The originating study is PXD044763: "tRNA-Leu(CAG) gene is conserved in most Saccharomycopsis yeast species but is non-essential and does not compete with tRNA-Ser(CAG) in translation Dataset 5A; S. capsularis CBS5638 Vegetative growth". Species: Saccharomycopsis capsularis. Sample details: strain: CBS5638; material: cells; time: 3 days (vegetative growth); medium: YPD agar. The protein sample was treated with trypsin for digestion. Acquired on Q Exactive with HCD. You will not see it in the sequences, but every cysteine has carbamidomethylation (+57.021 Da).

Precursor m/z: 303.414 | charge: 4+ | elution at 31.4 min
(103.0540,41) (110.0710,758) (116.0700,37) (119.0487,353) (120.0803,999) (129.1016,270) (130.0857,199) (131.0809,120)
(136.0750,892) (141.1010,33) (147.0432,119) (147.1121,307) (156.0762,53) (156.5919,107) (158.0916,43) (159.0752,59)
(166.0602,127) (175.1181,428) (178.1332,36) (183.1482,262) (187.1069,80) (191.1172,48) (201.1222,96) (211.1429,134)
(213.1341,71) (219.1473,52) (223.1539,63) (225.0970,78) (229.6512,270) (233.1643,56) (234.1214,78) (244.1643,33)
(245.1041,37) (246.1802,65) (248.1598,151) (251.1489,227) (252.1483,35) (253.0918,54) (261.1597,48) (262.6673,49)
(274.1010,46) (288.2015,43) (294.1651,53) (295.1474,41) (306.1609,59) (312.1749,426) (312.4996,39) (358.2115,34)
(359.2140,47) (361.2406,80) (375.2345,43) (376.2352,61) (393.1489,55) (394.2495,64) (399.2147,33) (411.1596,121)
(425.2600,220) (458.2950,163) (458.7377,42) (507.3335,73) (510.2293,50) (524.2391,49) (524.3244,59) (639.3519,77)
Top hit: YIHSADVLHR
Confidence: 99%
Other contenders: none
Modifications: none | Molecular formula: C54H83N17O15 | Monoisotopic mass: 1209.6255 Da | Explained intensity: 39% | Bond coverage: 6 of 9 | Protein: Mitogen-activated protein kinase (DASC09_025020, A0AAV5QKN1) | Position in protein: 143-152 | Observed mass: 1209.627 Da
Identified fragments: y1 +R (175.1181), y2 +H (312.1749), y2²⁺ (156.5919), y3 +L (425.2600), y3²⁺ (213.1341), y4 +V (524.3244), y4²⁺ (262.6673), y5 +D (639.3519), y7²⁺ +SA (399.2147), y1-NH3 (158.0916), y2-H2O (294.1651), y2-NH3 (295.1474), y8-H2O²⁺ (458.7377), int. SAD (274.1010), int. HSAD (411.1596), imm(H) (110.0710), imm(Y) (136.0750)